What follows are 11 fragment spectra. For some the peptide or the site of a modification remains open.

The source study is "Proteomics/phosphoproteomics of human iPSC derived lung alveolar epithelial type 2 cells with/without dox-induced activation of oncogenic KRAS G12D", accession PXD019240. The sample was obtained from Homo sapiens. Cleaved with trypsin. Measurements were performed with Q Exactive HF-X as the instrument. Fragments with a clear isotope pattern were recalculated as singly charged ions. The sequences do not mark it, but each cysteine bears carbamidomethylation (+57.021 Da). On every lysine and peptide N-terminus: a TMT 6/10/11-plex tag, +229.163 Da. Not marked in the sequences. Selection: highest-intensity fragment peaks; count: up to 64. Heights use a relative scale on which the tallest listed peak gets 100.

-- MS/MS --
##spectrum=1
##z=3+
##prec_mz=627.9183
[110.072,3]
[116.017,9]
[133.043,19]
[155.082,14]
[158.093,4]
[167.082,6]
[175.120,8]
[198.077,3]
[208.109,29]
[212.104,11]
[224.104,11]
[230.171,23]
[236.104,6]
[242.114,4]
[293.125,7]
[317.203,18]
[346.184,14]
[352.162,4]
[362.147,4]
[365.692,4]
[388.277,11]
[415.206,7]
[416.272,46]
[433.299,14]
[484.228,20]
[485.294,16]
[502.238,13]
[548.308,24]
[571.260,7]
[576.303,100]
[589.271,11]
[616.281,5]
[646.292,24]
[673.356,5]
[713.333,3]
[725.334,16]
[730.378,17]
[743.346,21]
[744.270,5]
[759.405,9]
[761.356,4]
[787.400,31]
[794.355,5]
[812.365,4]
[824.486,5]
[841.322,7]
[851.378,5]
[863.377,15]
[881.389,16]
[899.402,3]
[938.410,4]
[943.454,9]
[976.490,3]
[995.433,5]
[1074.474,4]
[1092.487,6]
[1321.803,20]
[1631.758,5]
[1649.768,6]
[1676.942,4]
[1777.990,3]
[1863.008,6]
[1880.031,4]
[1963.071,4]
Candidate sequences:
- SVCPGGSS[Phospho]PGSSS[Phospho]GGGR: 0.75
- SVCPGGS[Phospho]SPGSSS[Phospho]GGGR: 0.15
The site of the modification is ambiguous.
Peak annotations, assuming the first: b3 (576.30); b2 (416.27); b6 (787.40); y5-H3PO4²⁺ (208.11); y8-H3PO4 (646.29); a3 (548.31); whole tag (230.17); y9-H3PO4 (743.35); Imm-C(cam) (133.04); b1 (317.20); b5 (730.38); y4 (346.18); int. PG (155.08); y6-H3PO4 (502.24); y7-H3PO4 (589.27); int. PGS-H2O (224.10); int. PGG (212.10); a2 (388.28); a6 (759.41); b8-H3PO4 (943.45); y1 (175.12); y9 (841.32); y5-H3PO4 (415.21); y8 (744.27); b4 (673.36); y1-NH3 (158.09); int. PGS (242.11)

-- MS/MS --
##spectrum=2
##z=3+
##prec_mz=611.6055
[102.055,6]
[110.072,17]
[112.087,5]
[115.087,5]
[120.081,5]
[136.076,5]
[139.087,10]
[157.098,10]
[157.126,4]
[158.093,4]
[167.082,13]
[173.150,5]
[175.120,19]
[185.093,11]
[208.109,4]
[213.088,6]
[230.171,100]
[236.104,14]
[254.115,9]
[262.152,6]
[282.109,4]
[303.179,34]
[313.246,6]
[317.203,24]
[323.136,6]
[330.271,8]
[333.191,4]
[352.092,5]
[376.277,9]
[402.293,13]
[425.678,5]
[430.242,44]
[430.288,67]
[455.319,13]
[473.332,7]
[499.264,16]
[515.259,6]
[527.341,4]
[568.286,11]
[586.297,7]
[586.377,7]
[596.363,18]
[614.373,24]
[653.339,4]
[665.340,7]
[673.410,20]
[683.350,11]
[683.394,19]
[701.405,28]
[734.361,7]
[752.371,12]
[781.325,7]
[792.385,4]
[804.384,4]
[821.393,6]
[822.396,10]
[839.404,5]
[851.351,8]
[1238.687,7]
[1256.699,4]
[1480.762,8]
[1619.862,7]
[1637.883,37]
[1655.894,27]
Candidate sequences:
- SLPSSPSS[Phospho]PSS[Phospho]PASR: 0.95
PTMs: phosphorylation on S8 and phosphorylation on S11 | Elemental formula: C67[13C]4H120N19[15N]O32P2 | Precursor mass error: -0.6 ppm | Bond coverage: 10 of 14 | Residues the ladder does not order: P6-S8, P9-S11
Peak annotations: whole tag (230.17); b2 (430.29); y4 (430.24); b5 (701.41); b4 (614.37); b1 (317.20); a5 (673.41); y1 (175.12); b5-H2O (683.39); b4-H2O (596.36); y5-H3PO4 (499.26); a2 (402.29); y7-H3PO4 (683.35); a4 (586.38); y7 (781.33); y6-H3PO4 (586.30); y2 (262.15); Imm-R-NH3 (112.09); y8-H3PO4²⁺ (425.68); int. PSS[Phospho] (352.09); y1-NH3 (158.09); b3 (527.34); y3 (333.19)

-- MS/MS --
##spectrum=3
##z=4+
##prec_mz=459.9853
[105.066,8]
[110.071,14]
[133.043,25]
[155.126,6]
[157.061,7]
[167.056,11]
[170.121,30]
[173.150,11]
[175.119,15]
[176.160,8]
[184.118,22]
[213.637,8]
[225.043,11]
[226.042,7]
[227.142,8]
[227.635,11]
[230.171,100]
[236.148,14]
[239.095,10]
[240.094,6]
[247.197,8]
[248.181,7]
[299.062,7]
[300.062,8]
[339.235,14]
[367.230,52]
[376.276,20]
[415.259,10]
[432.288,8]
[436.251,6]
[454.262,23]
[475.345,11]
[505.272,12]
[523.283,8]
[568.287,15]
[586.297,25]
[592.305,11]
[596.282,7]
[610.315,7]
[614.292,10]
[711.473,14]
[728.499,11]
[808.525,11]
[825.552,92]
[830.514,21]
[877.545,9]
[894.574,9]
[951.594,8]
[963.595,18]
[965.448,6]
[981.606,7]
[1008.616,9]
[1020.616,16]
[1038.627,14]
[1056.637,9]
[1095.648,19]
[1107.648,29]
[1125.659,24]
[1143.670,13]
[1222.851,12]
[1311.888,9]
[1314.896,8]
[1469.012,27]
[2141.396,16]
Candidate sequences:
- HSCSGSS[Phospho]PPRVK: 0.85
- HSCSGS[Phospho]SPPRVK: 0.05
The site of the modification is ambiguous.
PTMs: phosphorylation on S7 | Elemental formula: C68[13C]8H128N21[15N]2O25PS | Precursor mass error: +0.1 ppm | Bond coverage: 7 of 11 | Residues the ladder does not order: S4-S7, P9-R10
Peak annotations, assuming the first: whole tag (230.17); y5 (825.55); b1 (367.23); a3 (586.30); Imm-C(cam) (133.04); y9-H3PO4 (1125.66); b2 (454.26); b1²⁺ (184.12); y1 (376.28); y8-H3PO4 (1038.63); y4-NH3 (711.47); Imm-H (110.07); a1 (339.24); b2²⁺ (227.64); y5-NH3 (808.53); y4 (728.50); y2 (475.35); b3 (614.29); y6-H3PO4 (894.57); b3-H2O (596.28); y7-H3PO4 (981.61); b2-H2O (436.25)

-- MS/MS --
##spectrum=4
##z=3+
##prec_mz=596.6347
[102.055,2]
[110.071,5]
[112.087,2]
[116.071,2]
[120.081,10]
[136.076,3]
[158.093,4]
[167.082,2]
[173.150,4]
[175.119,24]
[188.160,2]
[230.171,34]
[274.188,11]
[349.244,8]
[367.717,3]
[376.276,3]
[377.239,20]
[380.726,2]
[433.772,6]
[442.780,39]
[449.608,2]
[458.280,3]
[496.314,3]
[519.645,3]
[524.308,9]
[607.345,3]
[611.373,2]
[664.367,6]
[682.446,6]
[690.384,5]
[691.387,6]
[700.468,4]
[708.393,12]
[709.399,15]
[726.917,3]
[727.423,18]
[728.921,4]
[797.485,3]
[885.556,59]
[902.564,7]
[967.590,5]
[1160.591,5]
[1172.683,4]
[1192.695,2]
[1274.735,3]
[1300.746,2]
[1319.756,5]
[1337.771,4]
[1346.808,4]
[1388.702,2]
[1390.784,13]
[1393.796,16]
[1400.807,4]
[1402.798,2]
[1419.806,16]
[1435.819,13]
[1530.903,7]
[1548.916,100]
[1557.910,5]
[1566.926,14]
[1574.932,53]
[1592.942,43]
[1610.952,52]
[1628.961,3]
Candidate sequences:
- FFTT[Phospho]PSKS[Phospho]VR: 0.50
- FFT[Phospho]TPSKS[Phospho]VR: 0.30
- FFTT[Phospho]PS[Phospho]KSVR: 0.10
- FFT[Phospho]TPS[Phospho]KSVR: 0.05
The site of the modification is ambiguous.
Peak annotations, assuming the first: y6-H3PO4²⁺ (442.78); whole tag (230.17); y1 (175.12); b1 (377.24); b4-H3PO4 (708.39); y2 (274.19); Imm-F (120.08); b2 (524.31); a1 (349.24); y1-NH3 (158.09); y4-H3PO4 (700.47); a2 (496.31); b3-H2O (607.35); Imm-R-NH3 (112.09)

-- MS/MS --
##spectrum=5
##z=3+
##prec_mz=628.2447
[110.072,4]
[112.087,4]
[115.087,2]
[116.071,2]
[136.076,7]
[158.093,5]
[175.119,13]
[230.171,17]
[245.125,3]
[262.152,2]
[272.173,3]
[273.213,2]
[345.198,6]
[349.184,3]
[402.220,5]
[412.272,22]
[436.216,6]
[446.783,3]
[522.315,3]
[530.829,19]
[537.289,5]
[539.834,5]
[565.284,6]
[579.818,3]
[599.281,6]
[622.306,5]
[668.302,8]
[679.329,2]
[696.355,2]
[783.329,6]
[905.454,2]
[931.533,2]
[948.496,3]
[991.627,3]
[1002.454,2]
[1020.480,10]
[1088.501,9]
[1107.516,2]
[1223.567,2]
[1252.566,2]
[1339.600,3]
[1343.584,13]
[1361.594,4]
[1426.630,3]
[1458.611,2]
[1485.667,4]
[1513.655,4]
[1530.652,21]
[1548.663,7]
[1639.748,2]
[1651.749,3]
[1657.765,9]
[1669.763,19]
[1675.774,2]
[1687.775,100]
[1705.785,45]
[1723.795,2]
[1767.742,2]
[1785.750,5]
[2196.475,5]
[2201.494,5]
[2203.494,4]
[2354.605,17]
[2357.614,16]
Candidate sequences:
- DGYGGS[Phospho]RDS[Phospho]YSSSR: 0.99
PTMs: phosphorylation on S6 and phosphorylation on S9 | Elemental formula: C67[13C]4H110N21[15N]O34P2 | Precursor mass error: -0.6 ppm | Bond coverage: 10 of 13 | Residues the ladder does not order: S6-S9
Peak annotations: whole tag (230.17); y1 (175.12); y6-H3PO4 (668.30); Imm-Y (136.08); b1 (345.20); y4 (436.22); y7-H3PO4 (783.33); y5 (599.28); b3 (565.28); y1-NH3 (158.09); b4 (622.31); b2 (402.22); a3 (537.29); Imm-R-NH3 (112.09); y2-NH3 (245.13); y3 (349.18); b5 (679.33); y2 (262.15)

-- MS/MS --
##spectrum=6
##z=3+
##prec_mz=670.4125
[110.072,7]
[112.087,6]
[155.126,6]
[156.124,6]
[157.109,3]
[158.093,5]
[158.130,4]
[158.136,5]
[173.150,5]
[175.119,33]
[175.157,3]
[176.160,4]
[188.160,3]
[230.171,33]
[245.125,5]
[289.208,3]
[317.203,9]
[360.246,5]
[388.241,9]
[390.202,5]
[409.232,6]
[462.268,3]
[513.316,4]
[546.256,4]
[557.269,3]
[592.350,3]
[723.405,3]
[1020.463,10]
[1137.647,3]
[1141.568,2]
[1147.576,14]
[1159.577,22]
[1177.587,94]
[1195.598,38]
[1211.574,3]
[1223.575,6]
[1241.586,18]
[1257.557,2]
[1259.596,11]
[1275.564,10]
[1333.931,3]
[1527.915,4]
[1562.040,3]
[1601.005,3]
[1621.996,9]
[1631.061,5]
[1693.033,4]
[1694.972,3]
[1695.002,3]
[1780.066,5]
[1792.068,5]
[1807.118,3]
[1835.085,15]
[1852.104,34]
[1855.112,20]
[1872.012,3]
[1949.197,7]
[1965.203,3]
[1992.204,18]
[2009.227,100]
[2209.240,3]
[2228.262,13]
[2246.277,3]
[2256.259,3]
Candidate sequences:
- SAPSTGGVKKPHR: 0.90
PTMs: only the fixed ones | Elemental formula: C80[13C]12H156N23[15N]3O23 | Precursor mass error: +0.3 ppm | Bond coverage: 4 of 12 | Residues the ladder does not order: P3-K10, P11-H12
Peak annotations: precursor (2009.23); whole tag (230.17); y1 (175.12); y11 (1622.00); b1 (317.20); b2 (388.24); Imm-H (110.07); Imm-R-NH3 (112.09); y3 (409.23); a2 (360.25); y1-NH3 (158.09); y12 (1693.03); b10 (1601.01); a1 (289.21); y1-H2O (157.11)

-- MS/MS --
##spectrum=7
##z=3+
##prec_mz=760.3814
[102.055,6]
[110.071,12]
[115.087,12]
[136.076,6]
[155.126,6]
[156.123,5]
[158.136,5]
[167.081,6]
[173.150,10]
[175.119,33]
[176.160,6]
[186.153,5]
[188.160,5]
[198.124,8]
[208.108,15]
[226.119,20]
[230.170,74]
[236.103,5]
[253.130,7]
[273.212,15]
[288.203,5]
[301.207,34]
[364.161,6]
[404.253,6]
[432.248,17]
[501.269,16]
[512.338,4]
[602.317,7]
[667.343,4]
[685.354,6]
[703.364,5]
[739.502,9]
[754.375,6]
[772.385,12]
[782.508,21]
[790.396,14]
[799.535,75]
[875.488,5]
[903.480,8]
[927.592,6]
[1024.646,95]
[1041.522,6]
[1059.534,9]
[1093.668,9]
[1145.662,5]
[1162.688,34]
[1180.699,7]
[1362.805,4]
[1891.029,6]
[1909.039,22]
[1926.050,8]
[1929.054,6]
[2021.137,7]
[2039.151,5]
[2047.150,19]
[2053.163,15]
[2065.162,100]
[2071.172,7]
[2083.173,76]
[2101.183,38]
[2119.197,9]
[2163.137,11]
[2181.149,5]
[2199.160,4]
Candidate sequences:
- AMS[Phospho]TTSISS[Phospho]PQPGKLR: 0.60
- AMSTTS[Phospho]ISS[Phospho]PQPGKLR: 0.15
- AMSTT[Phospho]SISS[Phospho]PQPGKLR: 0.10
- AMST[Phospho]TSISS[Phospho]PQPGKLR: 0.10
The site of the modification is ambiguous.
Peak annotations, assuming the first: y7 (1024.65); y5 (799.54); whole tag (230.17); b1 (301.21); y1 (175.12); y5-NH3 (782.51); b2 (432.25); b3-H3PO4 (501.27); a1 (273.21); b6-H3PO4 (790.40); y8-H3PO4 (1093.67); b7-H3PO4 (903.48); b4-H3PO4 (602.32); y9-H3PO4 (1180.70); precursor-H2O³⁺ (754.38); a2 (404.25); y6 (927.59); b5-H3PO4 (703.36); y2 (288.20); int. PGK (512.34)

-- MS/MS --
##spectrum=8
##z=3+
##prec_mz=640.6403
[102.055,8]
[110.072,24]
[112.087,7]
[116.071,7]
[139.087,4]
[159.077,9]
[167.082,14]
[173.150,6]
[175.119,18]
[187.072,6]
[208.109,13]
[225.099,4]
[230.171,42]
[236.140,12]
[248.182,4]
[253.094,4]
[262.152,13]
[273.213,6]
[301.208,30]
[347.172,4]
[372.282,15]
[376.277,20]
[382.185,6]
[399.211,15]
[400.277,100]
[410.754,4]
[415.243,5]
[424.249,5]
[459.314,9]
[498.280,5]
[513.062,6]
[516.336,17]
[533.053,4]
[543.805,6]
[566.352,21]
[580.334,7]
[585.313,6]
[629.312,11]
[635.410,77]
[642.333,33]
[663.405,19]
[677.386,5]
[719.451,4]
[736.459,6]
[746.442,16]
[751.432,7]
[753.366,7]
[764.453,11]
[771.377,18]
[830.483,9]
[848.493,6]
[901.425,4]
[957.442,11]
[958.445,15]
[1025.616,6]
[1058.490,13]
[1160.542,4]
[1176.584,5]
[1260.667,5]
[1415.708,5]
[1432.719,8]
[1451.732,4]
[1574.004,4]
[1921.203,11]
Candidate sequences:
- AVPS[Phospho]PTTGEEGSVHSR: 0.90
- AVPSPT[Phospho]TGEEGSVHSR: 0.05
The site of the modification is ambiguous.
PTMs: phosphorylation on S4 | Elemental formula: C74[13C]4H128N22[15N]O31P | Precursor mass error: +0.1 ppm | Bond coverage: 11 of 15 | Residues the ladder does not order: P3-T6, G8-E9
Peak annotations, assuming the first: b2 (400.28); whole tag (230.17); y6 (642.33); b1 (301.21); Imm-H (110.07); b4-H3PO4 (566.35); b5-H3PO4 (663.41); y7 (771.38); y1 (175.12); a2 (372.28); y3 (399.21); y10 (1058.49); y2 (262.15); b6-H3PO4 (764.45); y9 (957.44); int. TG (159.08); Imm-E (102.06); y7-H2O (753.37); Imm-R-NH3 (112.09); int. GE (187.07); y5 (585.31); y3-NH3 (382.19); a1 (273.21); y4 (498.28); int. HS (225.10)

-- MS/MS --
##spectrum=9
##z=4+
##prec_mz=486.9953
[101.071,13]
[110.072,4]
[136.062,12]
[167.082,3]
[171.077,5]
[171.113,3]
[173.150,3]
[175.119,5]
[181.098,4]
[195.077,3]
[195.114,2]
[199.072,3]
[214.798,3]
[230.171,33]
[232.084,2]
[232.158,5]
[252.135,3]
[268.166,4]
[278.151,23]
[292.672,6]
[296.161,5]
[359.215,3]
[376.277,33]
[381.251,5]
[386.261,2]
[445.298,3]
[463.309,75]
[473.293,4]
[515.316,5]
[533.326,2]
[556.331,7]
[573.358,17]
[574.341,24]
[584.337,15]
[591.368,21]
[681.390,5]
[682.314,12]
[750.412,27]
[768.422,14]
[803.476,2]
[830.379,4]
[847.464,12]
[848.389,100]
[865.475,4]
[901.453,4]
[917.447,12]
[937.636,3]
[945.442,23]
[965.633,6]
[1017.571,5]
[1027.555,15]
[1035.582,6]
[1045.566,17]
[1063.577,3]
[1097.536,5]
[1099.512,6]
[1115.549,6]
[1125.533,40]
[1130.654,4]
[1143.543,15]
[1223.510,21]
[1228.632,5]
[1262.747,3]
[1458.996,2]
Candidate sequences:
- ERS[Phospho]PSPPT[Phospho]IQSK: 0.55
- ERS[Phospho]PS[Phospho]PPTIQSK: 0.40
The site of the modification is ambiguous.
Peak annotations, assuming the first: b5-H2O (848.39); y2 (463.31); whole tag (230.17); y1 (376.28); y3-NH3 (574.34); b6-H2O (945.44); b8-H2O (1223.51); y3 (591.37); y3-H2O (573.36); b8-H3PO4 (1143.54); b3-H3PO4 (584.34); b5-H3PO4 (768.42); Imm-Q (101.07); b3 (682.31); b3-H3PO4²⁺ (292.67); b2 (515.32); b4-H3PO4 (681.39); y2²⁺ (232.16); b6-H3PO4 (865.48); y2-H2O (445.30); b1 (359.22); int. PP (195.11)

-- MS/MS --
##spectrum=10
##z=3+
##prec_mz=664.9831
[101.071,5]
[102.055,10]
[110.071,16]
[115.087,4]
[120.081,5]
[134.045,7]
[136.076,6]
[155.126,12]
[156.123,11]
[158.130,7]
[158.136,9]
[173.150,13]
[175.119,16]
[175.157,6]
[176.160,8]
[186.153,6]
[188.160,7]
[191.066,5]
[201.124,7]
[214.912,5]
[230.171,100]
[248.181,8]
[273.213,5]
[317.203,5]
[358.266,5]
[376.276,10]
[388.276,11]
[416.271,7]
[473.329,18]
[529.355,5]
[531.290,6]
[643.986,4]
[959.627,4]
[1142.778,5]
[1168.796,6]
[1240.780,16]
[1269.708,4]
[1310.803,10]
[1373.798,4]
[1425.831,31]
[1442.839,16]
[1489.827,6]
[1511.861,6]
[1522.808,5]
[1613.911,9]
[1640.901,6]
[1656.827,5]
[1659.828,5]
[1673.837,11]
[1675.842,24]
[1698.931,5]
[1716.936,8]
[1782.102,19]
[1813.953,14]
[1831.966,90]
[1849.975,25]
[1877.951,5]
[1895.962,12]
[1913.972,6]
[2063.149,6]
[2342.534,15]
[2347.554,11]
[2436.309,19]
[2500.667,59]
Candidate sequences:
- SVLM[Oxidation]KRDSDS[Phospho]EGD: 0.50
- SVLM[Oxidation]KRDS[Phospho]DSEGD: 0.35
The site of the modification is ambiguous.
Peak annotations, assuming the first: whole tag (230.17); b9-CH4SO (1442.84); b7-CH4SO (1240.78); a2 (388.28); b10 (1673.84); Imm-E (102.06); y1 (134.05); b2 (416.27); b3 (529.36); b1 (317.20); y2 (191.07); b8-H2O (1373.80)

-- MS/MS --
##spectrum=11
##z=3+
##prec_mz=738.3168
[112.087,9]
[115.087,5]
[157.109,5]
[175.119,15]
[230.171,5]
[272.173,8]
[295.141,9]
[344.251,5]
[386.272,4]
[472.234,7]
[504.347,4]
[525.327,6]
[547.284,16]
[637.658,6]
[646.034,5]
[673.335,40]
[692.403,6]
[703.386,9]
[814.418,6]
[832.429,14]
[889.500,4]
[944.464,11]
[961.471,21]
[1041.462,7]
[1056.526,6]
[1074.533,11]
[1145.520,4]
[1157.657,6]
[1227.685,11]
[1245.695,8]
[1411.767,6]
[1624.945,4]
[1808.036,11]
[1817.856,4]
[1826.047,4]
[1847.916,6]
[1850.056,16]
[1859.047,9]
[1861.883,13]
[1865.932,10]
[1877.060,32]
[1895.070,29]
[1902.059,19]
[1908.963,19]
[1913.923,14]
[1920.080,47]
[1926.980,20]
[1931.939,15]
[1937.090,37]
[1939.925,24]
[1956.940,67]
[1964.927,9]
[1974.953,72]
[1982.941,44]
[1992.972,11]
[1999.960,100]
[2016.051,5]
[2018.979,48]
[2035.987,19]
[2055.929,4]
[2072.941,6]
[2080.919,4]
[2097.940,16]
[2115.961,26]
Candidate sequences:
- RTS[Phospho]RCS[Phospho]DEERPSTSR: 0.40
- RT[Phospho]SRCS[Phospho]DEERPSTSR: 0.30
- RT[Phospho]S[Phospho]RCSDEERPSTSR: 0.15
The site of the modification is ambiguous.
Peak annotations, assuming the first: y8 (961.47); y5 (547.28); y1 (175.12); y7 (832.43); y6 (703.39); Imm-R-NH3 (112.09); y8-H2O²⁺ (472.23); y7-H2O (814.42); whole tag (230.17); y1-H2O (157.11); y10-H3PO4 (1145.52); b1 (386.27)